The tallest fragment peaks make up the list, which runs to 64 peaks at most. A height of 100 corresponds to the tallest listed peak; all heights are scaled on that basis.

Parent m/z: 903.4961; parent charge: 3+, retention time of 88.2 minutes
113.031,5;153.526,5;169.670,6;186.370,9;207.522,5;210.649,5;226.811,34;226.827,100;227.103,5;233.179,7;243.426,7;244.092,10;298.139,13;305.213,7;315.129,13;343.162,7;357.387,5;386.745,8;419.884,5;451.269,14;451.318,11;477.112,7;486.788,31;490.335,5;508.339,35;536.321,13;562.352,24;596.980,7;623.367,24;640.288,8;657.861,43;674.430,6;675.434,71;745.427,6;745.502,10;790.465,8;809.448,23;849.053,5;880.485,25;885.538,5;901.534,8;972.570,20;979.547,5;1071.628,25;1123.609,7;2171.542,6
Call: [+304.2071]-TGVLPEAVNEALSGSVAWDGK[+304.2071]
Est. probability: 99%
Modifications: a TMTpro tag on the N-terminus and a TMTpro tag on K21; Calculated mass: 2707.4678 Da; Precursor error: -0.5 ppm; Bonds covered: 12 of 20; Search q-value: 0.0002; Observed mass: 2707.466 Da
Fragment ions: 675.434 [b4+], 508.339 [y2+], 1071.628 [b8+], 880.485 [y5+], 623.367 [y3+], 562.352 [b3+], 809.448 [y4+], 972.570 [b7+], 315.129 [int NEA], 298.139 [int PEA], 451.318 [y1+], 901.534 [b6+], 343.162 [int VNE], 1123.609 [y8+], 305.213 [cleaved tag], 979.547 [y6+]

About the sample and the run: The peptides come from proteins digested with trypsin. The spectra were recorded on Orbitrap Fusion Lumos.